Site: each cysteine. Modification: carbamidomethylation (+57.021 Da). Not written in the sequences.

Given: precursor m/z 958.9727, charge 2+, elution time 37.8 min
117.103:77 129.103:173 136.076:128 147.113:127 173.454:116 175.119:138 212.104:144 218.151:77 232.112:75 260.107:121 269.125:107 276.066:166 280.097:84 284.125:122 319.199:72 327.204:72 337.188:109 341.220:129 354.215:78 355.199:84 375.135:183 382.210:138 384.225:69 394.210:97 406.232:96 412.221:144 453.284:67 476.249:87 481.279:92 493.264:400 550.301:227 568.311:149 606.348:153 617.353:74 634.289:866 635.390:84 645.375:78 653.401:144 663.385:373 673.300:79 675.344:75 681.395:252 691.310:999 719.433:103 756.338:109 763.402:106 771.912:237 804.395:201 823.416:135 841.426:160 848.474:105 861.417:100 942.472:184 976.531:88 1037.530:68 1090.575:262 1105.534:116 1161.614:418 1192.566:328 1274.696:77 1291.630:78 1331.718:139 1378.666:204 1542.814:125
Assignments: 147.113: y(1) | 218.151: y(2) | 319.199: y(3) | 406.232: y(4) | 493.264: y(5) | 606.348: y(6) | 719.433: y(7) | 848.474: y(8) | 976.531: y(9) | 1090.575: y(10) | 1161.614: y(11) | 1274.696: y(12) | 1331.718: y(13) | 1542.814: y(15) | 771.912: y(15)^2+ | 260.107: b(2) | 375.135: b(3) | 756.338: b(7) | 129.103: y(1)-H2O | 763.402: y(15)-NH3^2+ | 232.112: a(2) | 269.125: int(PNG) | 382.210: int(PNGL)
Interpretation: VCDPNGLANQELISSTAK 99%
PTMs: only the fixed ones | Chemical formula: C79H133N23O30S | Monoisotopic mass: 1915.9309 Da | Backbone bonds with an ion: 15 of 17 | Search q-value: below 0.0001 | Residues whose order the peaks leave open: V1-C2, P4-N5

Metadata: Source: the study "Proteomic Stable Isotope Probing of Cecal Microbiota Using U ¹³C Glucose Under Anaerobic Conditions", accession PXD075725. Recorded for this sample: organism: mouse cecal microbiota; treatment: 100% U-13C glucose labelling; medium: deoxygenated M9 medium with 0.3 g/L sodium thioglycolate; setting: anaerobic incubation. The digestion used trypsin. Fragmentation: HCD; instrument: Orbitrap Fusion Lumos.